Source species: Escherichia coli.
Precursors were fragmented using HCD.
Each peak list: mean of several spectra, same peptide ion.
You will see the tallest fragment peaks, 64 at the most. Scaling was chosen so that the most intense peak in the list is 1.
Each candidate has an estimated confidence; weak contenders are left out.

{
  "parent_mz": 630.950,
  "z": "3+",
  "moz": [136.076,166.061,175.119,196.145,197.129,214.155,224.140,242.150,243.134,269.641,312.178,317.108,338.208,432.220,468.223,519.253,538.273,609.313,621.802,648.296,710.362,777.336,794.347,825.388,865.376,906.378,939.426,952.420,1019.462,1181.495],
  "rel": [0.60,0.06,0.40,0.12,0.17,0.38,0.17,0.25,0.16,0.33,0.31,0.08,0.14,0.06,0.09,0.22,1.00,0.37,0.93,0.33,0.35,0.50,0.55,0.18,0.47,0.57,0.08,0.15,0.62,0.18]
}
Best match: Q(pyro)RAEYYASNDTAPEHR - near certain, 99%
Modified residues: cyclisation to pyroglutamate on Q1; Calculated mass: 1889.8293 Da; Share of listed intensity explained: 52%; Protein's organism: Escherichia coli
Fragment matches:
136.076: Y immonium
175.119: y1
269.641: y4++
312.178: y2
317.108: internal SND
468.223: b4
538.273: y4
609.313: y5
710.362: y6
794.347: b6
825.388: y7
865.376: b7
939.426: y8
952.420: b8
1181.495: b10